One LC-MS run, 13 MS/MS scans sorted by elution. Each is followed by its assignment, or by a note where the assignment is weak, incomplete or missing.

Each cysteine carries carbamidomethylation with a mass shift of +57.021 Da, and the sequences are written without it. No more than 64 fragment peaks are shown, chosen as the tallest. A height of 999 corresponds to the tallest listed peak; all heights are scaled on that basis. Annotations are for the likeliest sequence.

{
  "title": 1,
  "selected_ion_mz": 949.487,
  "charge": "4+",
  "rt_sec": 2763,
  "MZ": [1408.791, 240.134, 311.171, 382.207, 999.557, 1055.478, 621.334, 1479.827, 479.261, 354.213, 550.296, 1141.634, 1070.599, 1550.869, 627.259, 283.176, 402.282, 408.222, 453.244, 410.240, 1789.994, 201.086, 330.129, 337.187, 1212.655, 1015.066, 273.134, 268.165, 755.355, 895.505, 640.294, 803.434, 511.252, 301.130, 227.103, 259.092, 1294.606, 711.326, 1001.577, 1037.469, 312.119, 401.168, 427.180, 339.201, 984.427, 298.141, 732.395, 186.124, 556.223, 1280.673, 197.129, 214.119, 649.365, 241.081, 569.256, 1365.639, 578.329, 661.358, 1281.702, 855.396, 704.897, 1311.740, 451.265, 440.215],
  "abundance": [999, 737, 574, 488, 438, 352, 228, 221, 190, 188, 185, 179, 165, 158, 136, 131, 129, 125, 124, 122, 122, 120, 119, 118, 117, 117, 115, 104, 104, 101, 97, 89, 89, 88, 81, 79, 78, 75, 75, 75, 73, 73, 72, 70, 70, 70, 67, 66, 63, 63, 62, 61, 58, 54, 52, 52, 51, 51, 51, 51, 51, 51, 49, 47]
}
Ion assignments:
mz,ion
402.282,y3+ +RVK
661.358,y6+ +SGD
732.395,y7+ +A
803.434,y8+ +A
999.557,y10+ +PV
1070.599,y11+ +A
1141.634,y12+ +A
1212.655,y13+ +A
1311.740,y14+ +V
1408.791,y15+ +P
704.897,y15++
1479.827,y16+ +A
1550.869,y17+ +A
1789.994,y20+ +PAA
895.505,y20++
1015.066,y23++ +PAA
301.130,b2+ +NW
855.396,b7+
984.427,b8+ +E
1055.478,b9+ +A
1294.606,b12+ +PAA
1365.639,b13+ +A
1037.469,b9-H2O+
273.134,a2+
197.129,internal-PV
201.086,internal-EA
214.119,internal-AAA
227.103,internal-PE
240.134,internal-APA
241.081,internal-EE-H2O
259.092,internal-EE
268.165,internal-APV
298.141,internal-PEA
311.171,internal-APAA
312.119,internal-EAE-H2O
330.129,internal-EAE
337.187,internal-PAAP
339.201,internal-AAPV
382.207,internal-PAAAA
401.168,internal-AEEA
408.222,internal-PAAPA
410.240,internal-PVAAA
427.180,internal-PEAE
479.261,internal-PAAPAA
511.252,internal-PAAAAE
556.223,internal-PEAEE
627.259,internal-PEAEEA
Plausible peptides: {"NWKPEAEEAPAAAAEEAPAAPAAAAPVAAAPVAASGDRVK picked at isotope +1": 0.99}
Molecular formula: C166H261N47O55
Residues the ladder does not order: N1-W2, K3-E7, P10-A12, A14-A17, P18-A20, P21-A23, P31-V32, S35-D37, R38-K40

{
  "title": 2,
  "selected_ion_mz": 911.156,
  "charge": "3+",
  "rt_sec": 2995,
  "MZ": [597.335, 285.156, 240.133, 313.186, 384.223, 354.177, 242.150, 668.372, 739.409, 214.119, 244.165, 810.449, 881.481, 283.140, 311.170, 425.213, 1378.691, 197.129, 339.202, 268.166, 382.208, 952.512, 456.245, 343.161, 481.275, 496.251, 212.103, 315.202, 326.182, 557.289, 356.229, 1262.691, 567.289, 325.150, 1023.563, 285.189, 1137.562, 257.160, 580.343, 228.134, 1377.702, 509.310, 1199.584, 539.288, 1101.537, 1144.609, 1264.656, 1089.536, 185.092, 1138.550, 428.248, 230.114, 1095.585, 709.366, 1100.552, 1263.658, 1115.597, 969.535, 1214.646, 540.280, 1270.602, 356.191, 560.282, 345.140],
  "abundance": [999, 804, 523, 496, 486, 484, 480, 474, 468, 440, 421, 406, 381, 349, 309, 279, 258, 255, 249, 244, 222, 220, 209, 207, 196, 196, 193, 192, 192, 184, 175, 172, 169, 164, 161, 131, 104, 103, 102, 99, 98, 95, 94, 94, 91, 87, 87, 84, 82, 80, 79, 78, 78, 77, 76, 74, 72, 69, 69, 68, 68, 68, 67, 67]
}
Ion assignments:
mz,ion
244.165,y2+ +PK
315.202,y3+ +A
597.335,y7+
668.372,y8+ +A
739.409,y9+ +A
810.449,y10+ +A
881.481,y11+ +A
952.512,y12+ +A
1023.563,y13+ +A
1262.691,y16+ +PAA
242.150,b3+ +VAA
313.186,b4+ +A
384.223,b5+ +A
481.275,b6+ +P
580.343,b7+ +V
539.288,y14-NH3++
356.229,a5+
185.092,internal-PS
197.129,internal-PV
212.103,internal-PGG
214.119,internal-AAA
240.133,internal-AAP
268.166,internal-APV
283.140,internal-APGG
285.156,internal-AAAA
311.170,internal-AAAP
339.202,internal-AAPV
343.161,internal-PSSA
354.177,internal-PGGAA
382.208,internal-PAAAA
456.245,internal-PSSAI
557.289,internal-PSSAIT
Plausible peptides: {"VAAAAPVPSSAITSASSPAAAAAAAAPGGAAPK picked at isotope +1": 0.90}
Molecular formula: C118H196N34O40
Residues the ladder does not order: V1-A3, P8-S17, P18-A20, P27-A30, P32-K33

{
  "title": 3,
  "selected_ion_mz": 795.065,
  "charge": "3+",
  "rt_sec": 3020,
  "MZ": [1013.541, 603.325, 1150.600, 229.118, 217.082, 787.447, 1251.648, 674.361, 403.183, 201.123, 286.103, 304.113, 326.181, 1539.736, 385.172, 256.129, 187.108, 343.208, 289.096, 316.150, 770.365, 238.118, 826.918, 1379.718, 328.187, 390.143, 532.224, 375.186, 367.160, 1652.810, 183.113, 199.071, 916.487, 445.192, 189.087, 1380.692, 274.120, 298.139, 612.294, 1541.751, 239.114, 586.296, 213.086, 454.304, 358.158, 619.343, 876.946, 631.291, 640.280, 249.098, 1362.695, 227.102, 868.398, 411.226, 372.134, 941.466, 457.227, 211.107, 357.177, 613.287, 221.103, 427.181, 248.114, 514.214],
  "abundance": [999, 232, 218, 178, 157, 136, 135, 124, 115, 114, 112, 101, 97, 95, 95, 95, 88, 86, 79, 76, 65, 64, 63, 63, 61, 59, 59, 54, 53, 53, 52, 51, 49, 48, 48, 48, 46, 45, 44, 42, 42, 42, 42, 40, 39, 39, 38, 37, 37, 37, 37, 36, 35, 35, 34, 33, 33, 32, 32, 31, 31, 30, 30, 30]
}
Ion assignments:
mz,ion
343.208,y3+ +PAR
603.325,y5+ +PY
674.361,y6+ +A
787.447,y7+ +L
916.487,y8+ +E
1013.541,y9+ +P
1150.600,y10+ +H
1251.648,y11+ +T
1379.718,y12+ +Q
1539.736,y13+ +C
770.365,y13++
1652.810,y14+ +L
826.918,y14++
187.108,b2+ +VS
403.183,b4+ +SE
631.291,b6+ +VE
326.181,y3-NH3+
586.296,y5-NH3+
256.129,b3-H2O+
385.172,b4-H2O+
613.287,b6-H2O+
375.186,a4+
189.087,internal-SE-CO
199.071,internal-SE-H2O
201.123,internal-EV-CO
211.107,internal-EV-H2O
217.082,internal-SE
221.103,internal-TH-H2O
227.102,internal-PE
229.118,internal-EV
239.114,internal-TH
274.120,internal-LC
286.103,internal-SSE-H2O
289.096,internal-CQ
298.139,internal-SEV-H2O
304.113,internal-SSE
316.150,internal-SEV
328.187,internal-VEV
358.158,internal-EVE
372.134,internal-CQT-H2O
390.143,internal-CQT
411.226,internal-PELA
445.192,internal-SEVE
457.227,internal-EVEV
Plausible peptides: {"VSSEVEVLCQTHPELAPYPAR picked at isotope +1": 0.95}
Molecular formula: C104H164N28O34S
Residues the ladder does not order: V1-S2, S3-E4, V5-E6, P17-Y18, P19-R21

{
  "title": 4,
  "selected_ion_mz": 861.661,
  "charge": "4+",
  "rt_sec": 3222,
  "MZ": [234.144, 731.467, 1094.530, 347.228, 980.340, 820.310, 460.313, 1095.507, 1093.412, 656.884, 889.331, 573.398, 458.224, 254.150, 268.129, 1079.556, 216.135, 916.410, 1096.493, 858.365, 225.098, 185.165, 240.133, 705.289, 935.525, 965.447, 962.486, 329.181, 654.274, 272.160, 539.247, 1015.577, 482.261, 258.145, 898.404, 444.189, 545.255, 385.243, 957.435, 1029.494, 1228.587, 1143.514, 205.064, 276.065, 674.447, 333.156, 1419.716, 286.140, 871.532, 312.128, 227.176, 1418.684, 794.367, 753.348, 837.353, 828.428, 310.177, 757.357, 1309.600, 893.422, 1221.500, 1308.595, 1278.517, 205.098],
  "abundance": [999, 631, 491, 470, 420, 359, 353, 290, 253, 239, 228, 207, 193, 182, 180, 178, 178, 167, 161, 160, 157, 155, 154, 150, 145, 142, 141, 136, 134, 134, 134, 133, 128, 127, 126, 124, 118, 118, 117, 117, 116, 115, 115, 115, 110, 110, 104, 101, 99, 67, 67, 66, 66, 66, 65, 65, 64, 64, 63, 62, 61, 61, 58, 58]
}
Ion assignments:
mz,ion
234.144,y2+ +SK
347.228,y3+ +I
460.313,y4+ +L
573.398,y5+ +L
674.447,y6+ +T
731.467,y7+ +G
935.525,y9+ +GM[Oxidation]
1079.556,y11+ +GS
258.145,b2+ +KE
329.181,b3+ +A
458.224,b4+ +E
545.255,b5+ +S
705.289,b6+ +C
820.310,b7+ +D
980.340,b8+ +C
1093.412,b9+ +L
1221.500,b10+ +Q
1278.517,b11+ +G
216.135,y2-H2O+
1015.577,y11-CH4SO+
240.133,b2-H2O+
205.064,internal-GM[Oxidation]
205.098,internal-GF
225.098,internal-SH
227.176,internal-LL
254.150,internal-GTL-H2O
272.160,internal-GTL
276.065,internal-CD
312.128,internal-SHS
333.156,internal-QGF
385.243,internal-GTLL
Plausible peptides: {"KEAESCDCLQGFQLSHSLGGGTGSGM[Oxidation]GTLLISK picked at isotope +2": 0.98}
Molecular formula: C142H233N41O52S3
Residues the ladder does not order: K1-E2, F12-T22, G23-S24, G25-M26, S32-K33

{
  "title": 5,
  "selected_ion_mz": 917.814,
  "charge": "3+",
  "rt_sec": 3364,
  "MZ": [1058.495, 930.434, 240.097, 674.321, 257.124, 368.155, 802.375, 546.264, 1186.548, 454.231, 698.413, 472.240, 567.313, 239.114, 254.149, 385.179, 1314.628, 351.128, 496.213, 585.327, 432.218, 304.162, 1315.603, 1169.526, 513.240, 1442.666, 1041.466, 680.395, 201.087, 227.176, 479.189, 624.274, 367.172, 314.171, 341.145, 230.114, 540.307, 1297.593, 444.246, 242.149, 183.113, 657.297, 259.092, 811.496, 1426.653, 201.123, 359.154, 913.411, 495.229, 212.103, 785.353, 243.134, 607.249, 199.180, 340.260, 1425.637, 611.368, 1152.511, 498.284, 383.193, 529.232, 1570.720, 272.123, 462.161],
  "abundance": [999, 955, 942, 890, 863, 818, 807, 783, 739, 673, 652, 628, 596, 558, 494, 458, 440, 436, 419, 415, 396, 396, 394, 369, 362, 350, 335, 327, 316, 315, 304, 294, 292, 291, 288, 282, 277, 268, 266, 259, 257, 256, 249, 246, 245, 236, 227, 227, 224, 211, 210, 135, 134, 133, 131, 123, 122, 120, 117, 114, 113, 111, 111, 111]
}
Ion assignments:
mz,ion
304.162,y2+ +ER
432.218,y3+ +Q
546.264,y4+ +N
674.321,y5+ +Q
802.375,y6+ +Q
930.434,y7+ +Q
1058.495,y8+ +Q
1186.548,y9+ +Q
1314.628,y10+ +Q
1442.666,y11+ +Q
1570.720,y12+ +Q
201.123,b2+ +LS
472.240,b5+ +AAE
585.327,b6+ +L
698.413,b7+ +L
811.496,b8+ +L
529.232,y4-NH3+
657.297,y5-NH3+
785.353,y6-NH3+
913.411,y7-NH3+
1041.466,y8-NH3+
1169.526,y9-NH3+
1297.593,y10-NH3+
1425.637,y11-NH3+
183.113,b2-H2O+
254.149,b3-H2O+
454.231,b5-H2O+
567.313,b6-H2O+
680.395,b7-H2O+
444.246,a5+
199.180,internal-LL-CO
201.087,internal-AE
212.103,internal-SAA-H2O
227.176,internal-LL
230.114,internal-SAA
242.149,internal-LQ
243.134,internal-EL
257.124,internal-QQ
272.123,internal-AAE
314.171,internal-AEL
340.260,internal-LLL
359.154,internal-SAAE
513.240,internal-QQQQ
1426.653,y11-NH3+ isotope
Plausible peptides: {"LSAAELLLLQQQQQQQQQQNQER picked at isotope +1": 0.98}
Molecular formula: C114H192N38O41
Residues the ladder does not order: L1-S2, A3-E5, L9-Q11, E22-R23

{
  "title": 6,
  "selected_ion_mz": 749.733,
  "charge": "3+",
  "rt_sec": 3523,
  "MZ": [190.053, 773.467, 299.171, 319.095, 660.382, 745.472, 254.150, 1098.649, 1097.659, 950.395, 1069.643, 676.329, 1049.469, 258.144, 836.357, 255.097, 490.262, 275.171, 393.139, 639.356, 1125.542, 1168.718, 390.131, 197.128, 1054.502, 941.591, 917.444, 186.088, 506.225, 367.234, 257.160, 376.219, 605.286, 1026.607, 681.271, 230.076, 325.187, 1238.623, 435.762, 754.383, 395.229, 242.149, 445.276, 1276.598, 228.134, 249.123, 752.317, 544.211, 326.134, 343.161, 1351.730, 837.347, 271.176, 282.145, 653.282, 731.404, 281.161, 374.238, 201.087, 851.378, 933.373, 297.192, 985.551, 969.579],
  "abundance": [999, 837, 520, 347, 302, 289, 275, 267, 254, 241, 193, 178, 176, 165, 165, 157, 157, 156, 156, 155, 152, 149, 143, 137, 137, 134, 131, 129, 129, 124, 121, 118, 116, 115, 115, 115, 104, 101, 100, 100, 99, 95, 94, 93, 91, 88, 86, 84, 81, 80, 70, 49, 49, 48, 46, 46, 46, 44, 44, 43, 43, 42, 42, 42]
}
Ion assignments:
mz,ion
275.171,y3+ +GAK
376.219,y4+ +T
490.262,y5+ +N
605.286,y6+ +D
676.329,y7+ +A
836.357,y8+ +C
950.395,y9+ +N
1049.469,y10+ +V
1276.598,y13+ +GAV
660.382,b6+
773.467,b7+ +L
435.762,b8++ +P
969.579,b9+ +V
1026.607,b10+ +G
1097.659,b11+ +A
257.160,y3-H2O+
258.144,y3-NH3+
933.373,y9-NH3+
745.472,a7+
941.591,a9+
228.134,internal-VGA
254.150,internal-PVG
325.187,internal-PVGA
367.234,internal-LPVG
Plausible peptides: {"FRVSVALPVGAVVNCADNTGAK picked at isotope +2": 0.99}
Molecular formula: C97H161N29O30S
Residues the ladder does not order: F1-A6, G20-K22

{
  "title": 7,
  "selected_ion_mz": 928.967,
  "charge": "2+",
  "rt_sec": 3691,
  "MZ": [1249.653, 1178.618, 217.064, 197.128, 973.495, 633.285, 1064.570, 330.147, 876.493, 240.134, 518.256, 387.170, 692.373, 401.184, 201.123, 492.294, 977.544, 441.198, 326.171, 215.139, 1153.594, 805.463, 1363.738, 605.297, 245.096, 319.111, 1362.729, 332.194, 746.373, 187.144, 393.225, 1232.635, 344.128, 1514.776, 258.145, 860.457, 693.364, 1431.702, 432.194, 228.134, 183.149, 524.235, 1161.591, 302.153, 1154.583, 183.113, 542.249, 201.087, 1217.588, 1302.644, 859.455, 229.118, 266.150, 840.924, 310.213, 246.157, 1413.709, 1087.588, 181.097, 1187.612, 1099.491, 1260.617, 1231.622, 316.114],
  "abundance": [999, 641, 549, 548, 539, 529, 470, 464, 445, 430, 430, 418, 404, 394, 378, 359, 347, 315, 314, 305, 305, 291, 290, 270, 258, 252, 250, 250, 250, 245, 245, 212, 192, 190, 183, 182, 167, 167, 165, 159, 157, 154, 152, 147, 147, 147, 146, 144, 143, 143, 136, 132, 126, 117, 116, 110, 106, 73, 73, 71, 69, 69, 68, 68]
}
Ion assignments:
mz,ion
332.194,y3+ +GQK
518.256,y5+ +GE
633.285,y6+ +D
746.373,y7+ +I
859.455,y8+ +L
973.495,y9+ +N
1187.612,y11+ +TL
1302.644,y12+ +D
1431.702,y13+ +E
229.118,b2+ +EV
326.171,b3+ +P
258.145,y2-NH3+
1413.709,y13-H2O+
201.123,a2+
441.198,internal-PVED
542.249,internal-PVEDT
860.457,y8+ isotope
Plausible peptides: {"EVPVEDTLNLIDGEGQK picked at isotope +1": 0.99}
Molecular formula: C79H130N20O31
Residues the ladder does not order: E1-V2, T7-L8, G13-E14, G15-K17

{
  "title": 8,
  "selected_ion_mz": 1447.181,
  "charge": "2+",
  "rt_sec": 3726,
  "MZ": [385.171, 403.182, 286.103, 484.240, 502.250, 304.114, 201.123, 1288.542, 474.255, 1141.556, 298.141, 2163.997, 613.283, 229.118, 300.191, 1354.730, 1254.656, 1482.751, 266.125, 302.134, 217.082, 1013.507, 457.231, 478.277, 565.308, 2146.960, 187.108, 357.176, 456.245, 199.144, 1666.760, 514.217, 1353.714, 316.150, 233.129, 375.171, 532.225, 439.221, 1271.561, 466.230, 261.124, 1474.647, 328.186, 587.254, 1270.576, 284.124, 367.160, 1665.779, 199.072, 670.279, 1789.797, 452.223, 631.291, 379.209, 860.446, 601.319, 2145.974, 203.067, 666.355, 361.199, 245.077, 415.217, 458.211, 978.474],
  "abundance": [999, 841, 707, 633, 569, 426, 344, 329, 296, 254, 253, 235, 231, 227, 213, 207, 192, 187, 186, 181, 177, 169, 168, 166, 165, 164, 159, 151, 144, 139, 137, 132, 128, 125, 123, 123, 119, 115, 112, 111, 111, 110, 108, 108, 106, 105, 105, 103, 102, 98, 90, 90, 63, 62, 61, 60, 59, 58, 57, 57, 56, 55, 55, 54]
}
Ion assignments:
mz,ion
1288.542,y11+
1474.647,y13+ +SV
2163.997,y19+
187.108,b2+ +VS
302.134,b3+ +D
403.182,b4+ +T
502.250,b5+ +V
601.319,b6+ +V
2145.974,y19-H2O+
2146.960,y19-NH3+
284.124,b3-H2O+
385.171,b4-H2O+
484.240,b5-H2O+
474.255,a5+
286.103,internal-SDT-H2O
298.141,internal-DTV-H2O
300.191,internal-TVV
304.114,internal-SDT
316.150,internal-DTV
328.186,internal-VVE
379.209,internal-HQL
415.217,internal-DTVV
452.223,internal-SVHQ
456.245,internal-LVEN
478.277,internal-VHQL
Plausible peptides: {"VSDTVVEPYNTTLSVHQLVENSDESM": 0.90}
Molecular formula: C122H193N31O48S
Residues the ladder does not order: V1-S2, P8-L13, S14-V15, H16-M26

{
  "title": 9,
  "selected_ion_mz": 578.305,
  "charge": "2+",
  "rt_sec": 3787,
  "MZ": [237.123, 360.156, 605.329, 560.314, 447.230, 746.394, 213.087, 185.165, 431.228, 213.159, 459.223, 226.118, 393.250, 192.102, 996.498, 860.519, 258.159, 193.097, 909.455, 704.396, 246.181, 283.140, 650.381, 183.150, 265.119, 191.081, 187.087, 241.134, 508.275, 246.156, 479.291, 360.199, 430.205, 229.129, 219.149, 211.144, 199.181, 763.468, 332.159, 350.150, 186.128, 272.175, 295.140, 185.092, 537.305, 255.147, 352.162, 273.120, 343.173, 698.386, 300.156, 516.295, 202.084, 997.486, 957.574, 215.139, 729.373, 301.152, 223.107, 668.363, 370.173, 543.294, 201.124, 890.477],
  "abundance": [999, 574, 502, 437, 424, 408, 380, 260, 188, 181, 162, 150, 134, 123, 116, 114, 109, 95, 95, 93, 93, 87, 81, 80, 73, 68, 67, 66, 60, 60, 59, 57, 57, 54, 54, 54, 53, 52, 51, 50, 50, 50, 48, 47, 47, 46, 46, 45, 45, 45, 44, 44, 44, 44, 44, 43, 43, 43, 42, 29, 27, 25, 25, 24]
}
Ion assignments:
mz,ion
246.181,y2+ +VK
393.250,y3+ +F
508.275,y4+ +D
605.329,y5+ +P
704.396,y6+ +V
890.477,y7+ +W
265.119,b2+ +TY
237.123,a2+
360.156,internal-PDF
459.223,internal-VPDF
Plausible peptides: {"TYWVPDFVK picked at isotope +1": 0.90}
Molecular formula: C58H79N11O14
Residues the ladder does not order: T1-Y2, V8-K9

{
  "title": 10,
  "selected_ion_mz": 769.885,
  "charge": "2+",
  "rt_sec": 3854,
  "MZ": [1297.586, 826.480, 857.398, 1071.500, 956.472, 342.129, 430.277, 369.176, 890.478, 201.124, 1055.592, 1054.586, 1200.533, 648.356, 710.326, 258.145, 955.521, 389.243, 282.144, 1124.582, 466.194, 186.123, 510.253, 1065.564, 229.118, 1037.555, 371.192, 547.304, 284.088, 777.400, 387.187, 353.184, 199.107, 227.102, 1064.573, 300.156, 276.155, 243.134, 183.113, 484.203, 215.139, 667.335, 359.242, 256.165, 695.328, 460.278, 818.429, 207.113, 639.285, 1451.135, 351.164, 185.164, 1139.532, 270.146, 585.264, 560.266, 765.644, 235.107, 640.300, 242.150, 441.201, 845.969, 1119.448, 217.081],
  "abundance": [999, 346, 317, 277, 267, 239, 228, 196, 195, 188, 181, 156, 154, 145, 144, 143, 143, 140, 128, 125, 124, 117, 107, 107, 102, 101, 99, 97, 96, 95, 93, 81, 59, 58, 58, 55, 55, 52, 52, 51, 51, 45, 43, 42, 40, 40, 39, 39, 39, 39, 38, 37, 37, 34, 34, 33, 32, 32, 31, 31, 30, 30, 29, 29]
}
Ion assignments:
mz,ion
276.155,y2+ +EK
389.243,y3+ +L
460.278,y4+ +A
547.304,y5+ +S
648.356,y6+ +T
777.400,y7+ +E
890.478,y8+ +L
1037.555,y9+ +F
1124.582,y10+ +S
258.145,y2-H2O+
284.088,b3-H2O+
484.203,b5-H2O+
217.081,a2+
Plausible peptides: {"EN[Deamidated]GLSFLETSALEK": 0.90}
Molecular formula: C67H107N15O26
Residues the ladder does not order: E1-L4, E13-K14

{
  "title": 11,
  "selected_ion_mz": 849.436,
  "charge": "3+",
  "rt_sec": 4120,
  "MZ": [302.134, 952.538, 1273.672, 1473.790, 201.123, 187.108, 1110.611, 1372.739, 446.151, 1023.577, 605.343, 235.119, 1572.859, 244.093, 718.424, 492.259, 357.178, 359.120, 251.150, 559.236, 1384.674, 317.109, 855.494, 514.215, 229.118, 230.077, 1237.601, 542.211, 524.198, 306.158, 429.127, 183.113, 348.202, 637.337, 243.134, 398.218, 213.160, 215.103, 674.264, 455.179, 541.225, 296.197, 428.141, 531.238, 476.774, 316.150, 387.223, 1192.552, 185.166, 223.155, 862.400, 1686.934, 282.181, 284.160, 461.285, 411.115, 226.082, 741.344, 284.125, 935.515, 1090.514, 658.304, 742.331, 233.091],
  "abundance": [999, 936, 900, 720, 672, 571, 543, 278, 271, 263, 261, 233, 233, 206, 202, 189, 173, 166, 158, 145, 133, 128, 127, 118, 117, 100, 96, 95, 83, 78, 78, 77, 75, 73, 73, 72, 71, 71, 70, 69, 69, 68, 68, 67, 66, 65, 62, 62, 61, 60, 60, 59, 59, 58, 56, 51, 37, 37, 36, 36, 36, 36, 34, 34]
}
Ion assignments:
mz,ion
306.158,y2+ +MR
492.259,y4+ +SV
605.343,y5+ +I
718.424,y6+ +I
855.494,y7+ +H
952.538,y8+ +P
476.774,y8++
1023.577,y9+ +A
1110.611,y10+ +S
1273.672,y11+ +Y
637.337,y11++
1372.739,y12+ +V
1473.790,y13+ +T
1572.859,y14+ +V
187.108,b2+ +SV
302.134,b3+ +D
935.515,y8-NH3+
284.125,b3-H2O+
183.113,internal-IS-H2O
185.166,internal-LV-CO
201.123,internal-IS
213.160,internal-LV
215.103,internal-VD
223.155,internal-HI-CO
226.082,internal-NE-H2O
229.118,internal-DI
230.077,internal-DN
235.119,internal-PH
243.134,internal-EL
244.093,internal-NE
251.150,internal-HI
316.150,internal-DIS
317.109,internal-SDN
348.202,internal-PHI
357.178,internal-NEL
359.120,internal-DNE
446.151,internal-SDNE
461.285,internal-PHII
Plausible peptides: {"SVDISDNELVTVYSAPHIISVMR picked at isotope +1": 0.75, "SVDISDN[Deamidated]ELVTVYSAPHIISVMR": 0.25}

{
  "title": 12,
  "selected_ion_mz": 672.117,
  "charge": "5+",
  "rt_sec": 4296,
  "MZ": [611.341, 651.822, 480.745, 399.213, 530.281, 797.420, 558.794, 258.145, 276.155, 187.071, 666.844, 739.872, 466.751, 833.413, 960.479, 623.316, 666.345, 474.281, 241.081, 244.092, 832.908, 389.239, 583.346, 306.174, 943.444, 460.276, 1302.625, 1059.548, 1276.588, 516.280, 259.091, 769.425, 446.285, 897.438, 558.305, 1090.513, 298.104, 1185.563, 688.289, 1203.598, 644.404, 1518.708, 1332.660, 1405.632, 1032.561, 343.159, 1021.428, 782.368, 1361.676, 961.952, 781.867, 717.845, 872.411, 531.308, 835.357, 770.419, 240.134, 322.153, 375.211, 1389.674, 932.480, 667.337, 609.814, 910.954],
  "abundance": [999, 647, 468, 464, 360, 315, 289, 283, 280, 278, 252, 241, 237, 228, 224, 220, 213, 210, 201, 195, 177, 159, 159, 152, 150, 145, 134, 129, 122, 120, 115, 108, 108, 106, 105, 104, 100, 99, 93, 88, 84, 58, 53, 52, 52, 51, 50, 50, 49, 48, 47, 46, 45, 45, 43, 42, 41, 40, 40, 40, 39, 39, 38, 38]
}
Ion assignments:
mz,ion
276.155,y2+ +EK
389.239,y3+ +L
460.276,y4+ +A
531.308,y5+ +A
644.404,y6+ +L
558.305,y10++
666.345,y12++ +SE
739.872,y13++ +F
832.908,y15++ +GE
897.438,y16++ +E
961.952,y17++ +E
375.211,b3+ +RAF
474.281,b4+ +V
611.341,b5+ +H
306.174,b5++
797.420,b6+ +W
399.213,b6++
960.479,b7+ +Y
480.745,b7++
1059.548,b8+ +V
530.281,b8++
558.794,b9++ +G
623.316,b10++ +E
1302.625,b11+ +G
651.822,b11++
781.867,b13++ +ME
258.145,y2-H2O+
943.444,b7-NH3+
446.285,a4+
583.346,a5+
769.425,a6+
187.071,internal-GE
241.081,internal-EE-H2O
244.092,internal-GEG
259.091,internal-EE
343.159,internal-VGEG
666.844,y12++ isotope
782.368,b13++ isotope
833.413,y15++ isotope
Plausible peptides: {"RAFVHWYVGEGMEEGEFSEAREDLAALEK picked at isotope +1": 0.90}
Molecular formula: C149H219N39O48S
Residues the ladder does not order: R1-F3, G15-E16, S18-E19, A20-D23, E28-K29

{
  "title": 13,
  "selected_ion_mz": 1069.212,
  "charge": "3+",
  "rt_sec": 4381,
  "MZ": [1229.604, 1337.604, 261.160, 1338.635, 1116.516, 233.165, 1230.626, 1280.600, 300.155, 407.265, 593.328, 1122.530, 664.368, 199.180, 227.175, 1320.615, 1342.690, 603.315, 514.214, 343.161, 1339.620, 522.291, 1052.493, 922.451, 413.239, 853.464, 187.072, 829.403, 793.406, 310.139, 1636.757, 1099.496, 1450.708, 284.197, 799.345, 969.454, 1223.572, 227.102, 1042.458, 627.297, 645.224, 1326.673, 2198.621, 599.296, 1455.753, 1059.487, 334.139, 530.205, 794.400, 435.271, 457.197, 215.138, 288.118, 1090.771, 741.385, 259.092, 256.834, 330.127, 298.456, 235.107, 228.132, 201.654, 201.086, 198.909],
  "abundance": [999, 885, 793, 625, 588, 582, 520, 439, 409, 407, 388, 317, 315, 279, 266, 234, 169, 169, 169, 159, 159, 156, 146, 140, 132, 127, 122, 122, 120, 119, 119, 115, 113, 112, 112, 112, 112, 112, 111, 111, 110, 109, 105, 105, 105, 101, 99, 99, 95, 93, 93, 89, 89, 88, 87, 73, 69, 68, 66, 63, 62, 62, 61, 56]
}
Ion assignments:
mz,ion
407.265,y3+ +FIK
522.291,y4+ +D
593.328,y5+ +A
664.368,y6+ +A
793.406,y7+ +E
922.451,y8+ +E
1122.530,y10+ +AE
1223.572,y11+ +T
1280.600,y12+ +G
1337.604,y13+ +G
1450.708,y14+ +I
1636.757,y16+ +GE
261.160,b2+ +LF
603.315,b5+ +LND
829.403,b7+ +PE
1059.487,b9+ +TE
1116.516,b10+ +G
1229.604,b11+ +I
1342.690,b12+ +I
1455.753,b13+ +L
1042.458,b9-NH3+
1099.496,b10-NH3+
233.165,a2+
187.072,internal-EG
199.180,internal-II-CO
201.086,internal-AE
227.102,internal-PE
227.175,internal-II
228.132,internal-LN
259.092,internal-EE
284.197,internal-GII
288.118,internal-TEG
300.155,internal-EGI
330.127,internal-AEE
334.139,internal-ADF
343.161,internal-LND
413.239,internal-EGII
514.214,internal-PETEG
627.297,internal-PETEGI
Plausible peptides: {"LFLNDPETEGIILIGEIGGTAEEEAADFIK picked at isotope +1": 0.99}
Molecular formula: C144H226N32O50
Residues the ladder does not order: L1-F2, L3-D5, P6-E7, T8-E9, G15-E16, A21-E22, F28-K30

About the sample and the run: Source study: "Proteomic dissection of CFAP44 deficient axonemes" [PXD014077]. Source organism: Leishmania mexicana MHOM/GT/2001/U1103. Recorded for this sample: strain: MHOM/GT/2001/U1103 Cas9 T7; material: flagellar skeletons (axonemes) of promastigotes; genotype: parental (Cas9 T7); extract: detergent- and salt-insoluble flagellar skeleton fraction. The peptides come from proteins digested with trypsin. Mass spectrometer Q Exactive, fragmentation HCD.